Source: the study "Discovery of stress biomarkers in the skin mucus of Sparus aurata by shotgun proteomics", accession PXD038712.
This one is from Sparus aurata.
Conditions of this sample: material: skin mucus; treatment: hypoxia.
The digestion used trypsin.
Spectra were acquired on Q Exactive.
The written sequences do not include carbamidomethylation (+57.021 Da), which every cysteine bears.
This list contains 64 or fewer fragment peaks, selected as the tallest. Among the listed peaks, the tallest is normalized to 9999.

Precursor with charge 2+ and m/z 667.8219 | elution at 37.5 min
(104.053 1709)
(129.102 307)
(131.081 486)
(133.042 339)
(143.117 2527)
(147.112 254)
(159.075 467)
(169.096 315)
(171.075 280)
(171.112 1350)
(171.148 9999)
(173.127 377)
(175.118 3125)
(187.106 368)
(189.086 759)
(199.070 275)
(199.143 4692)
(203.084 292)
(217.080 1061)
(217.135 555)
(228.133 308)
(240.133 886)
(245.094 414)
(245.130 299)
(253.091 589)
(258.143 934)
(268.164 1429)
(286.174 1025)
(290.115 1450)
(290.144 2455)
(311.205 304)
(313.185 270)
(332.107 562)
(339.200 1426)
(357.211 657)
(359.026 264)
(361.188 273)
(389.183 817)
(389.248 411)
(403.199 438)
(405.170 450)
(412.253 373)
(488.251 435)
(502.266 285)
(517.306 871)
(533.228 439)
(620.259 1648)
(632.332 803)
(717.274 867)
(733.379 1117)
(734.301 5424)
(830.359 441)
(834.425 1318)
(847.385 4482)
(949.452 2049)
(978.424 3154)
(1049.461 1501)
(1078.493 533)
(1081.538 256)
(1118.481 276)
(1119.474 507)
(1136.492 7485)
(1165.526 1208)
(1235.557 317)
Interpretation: VVSAMINSQDDR, high
Backbone bonds with an ion: 11 of 11
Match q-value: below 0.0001
From protein: Protein-glutamine gamma-glutamyltransferase 2 (A0A671URP0)
Location: 228-239
Taxon: Sparus aurata
What each peak is:
(104.053 1709) <imm M>
(129.102 307) <?>
(131.081 486) <int(SA-CO)>
(133.042 339) <?>
(143.117 2527) <?>
(147.112 254) <?>
(159.075 467) <int(SA)>
(169.096 315) <int(VS-H2O)>
(171.075 280) <?>
(171.112 1350) <?>
(171.148 9999) <a2>
(173.127 377) <?>
(175.118 3125) <y1>
(187.106 368) <int(VS)>
(189.086 759) <?>
(199.070 275) <?>
(199.143 4692) <b2>
(203.084 292) <int(AM)>
(217.080 1061) <?>
(217.135 555) <int(MI-CO)>
(228.133 308) <int(IN)>
(240.133 886) <int(VSA-H2O)>
(245.094 414) <?>
(245.130 299) <int(MI)>
(253.091 589) <?>
(258.143 934) <int(VSA)>
(268.164 1429) <b3-H2O>
(286.174 1025) <b3>
(290.115 1450) <int(SAM)>
(290.144 2455) <y2>
(311.205 304) <?>
(313.185 270) <?>
(332.107 562) <?>
(339.200 1426) <b4-H2O>
(357.211 657) <b4>
(359.026 264) <?>
(361.188 273) <?>
(389.183 817) <int(VSAM)>
(389.248 411) <?>
(403.199 438) <int(SAMI)>
(405.170 450) <y3>
(412.253 373) <?>
(488.251 435) <b5>
(502.266 285) <?>
(517.306 871) <?>
(533.228 439) <y4>
(620.259 1648) <y5>
(632.332 803) <?>
(717.274 867) <y6-NH3>
(733.379 1117) <?>
(734.301 5424) <y6>
(830.359 441) <y7-NH3>
(834.425 1318) <?>
(847.385 4482) <y7>
(949.452 2049) <?>
(978.424 3154) <y8>
(1049.461 1501) <y9>
(1078.493 533) <?>
(1081.538 256) <?>
(1118.481 276) <y10-H2O>
(1119.474 507) <y10-NH3>
(1136.492 7485) <y10>
(1165.526 1208) <?>
(1235.557 317) <y11>